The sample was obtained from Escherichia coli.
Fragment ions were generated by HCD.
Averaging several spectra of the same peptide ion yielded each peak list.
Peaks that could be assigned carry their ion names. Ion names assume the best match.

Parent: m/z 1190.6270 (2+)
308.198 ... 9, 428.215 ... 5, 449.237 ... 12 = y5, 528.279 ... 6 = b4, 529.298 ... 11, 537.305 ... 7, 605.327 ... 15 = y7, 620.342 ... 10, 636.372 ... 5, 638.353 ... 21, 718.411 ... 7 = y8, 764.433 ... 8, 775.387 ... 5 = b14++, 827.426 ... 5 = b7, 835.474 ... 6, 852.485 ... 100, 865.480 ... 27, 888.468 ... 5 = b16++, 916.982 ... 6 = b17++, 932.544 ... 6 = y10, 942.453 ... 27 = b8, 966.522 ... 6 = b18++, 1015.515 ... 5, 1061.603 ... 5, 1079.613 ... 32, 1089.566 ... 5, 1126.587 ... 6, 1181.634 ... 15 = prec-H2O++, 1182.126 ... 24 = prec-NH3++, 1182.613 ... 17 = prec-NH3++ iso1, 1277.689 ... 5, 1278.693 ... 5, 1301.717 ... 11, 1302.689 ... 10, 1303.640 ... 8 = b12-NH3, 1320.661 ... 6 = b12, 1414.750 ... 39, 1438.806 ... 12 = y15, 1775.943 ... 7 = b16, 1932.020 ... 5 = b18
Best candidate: RLEEGLEDGLAHQTLLGVTGSGK
Conf.: highly likely
Molecular formula: C101H170N30O36
Share of listed intensity explained: 37%
Backbone bonds with an ion: 10 of 22
Protein: UvrABC system protein B (uvrB, P0A8F8)
Order not shown by the fragments: R1-E4, G5-E7, G9-H12, T19-K23